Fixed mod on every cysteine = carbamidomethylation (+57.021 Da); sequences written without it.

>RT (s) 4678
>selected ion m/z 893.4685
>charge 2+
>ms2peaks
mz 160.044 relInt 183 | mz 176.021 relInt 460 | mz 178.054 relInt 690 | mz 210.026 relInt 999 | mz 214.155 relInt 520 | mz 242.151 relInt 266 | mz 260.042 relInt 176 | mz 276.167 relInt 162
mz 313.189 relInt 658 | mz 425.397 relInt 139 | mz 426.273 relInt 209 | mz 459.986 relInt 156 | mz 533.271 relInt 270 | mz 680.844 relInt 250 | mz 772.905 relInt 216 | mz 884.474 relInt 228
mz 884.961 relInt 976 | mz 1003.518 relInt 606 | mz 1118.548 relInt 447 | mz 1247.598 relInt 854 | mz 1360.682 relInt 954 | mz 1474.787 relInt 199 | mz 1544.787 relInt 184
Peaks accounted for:
276.167 → y2
533.271 → y4
1003.518 → y9
1118.548 → y10
1247.598 → y11
1360.682 → y12
680.844 → y12++
1544.787 → y14
772.905 → y14++
242.151 → b2
313.189 → b3
426.273 → b4
214.155 → a2
884.474 → precursor-H2O++
884.961 → precursor-NH3++
Candidate sequences:
#1 QIAILEDGGKIDQETR	99%
Modified residues: none
Calculated mass: 1784.9268 Da
Share of listed intensity explained: 69%
Bond coverage: 8 of 15
Stretches of unproven order: Q1-I2, G8-D12, Q13-E14, T15-R16

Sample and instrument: Digestion protease: trypsin. The data come from Q Exactive.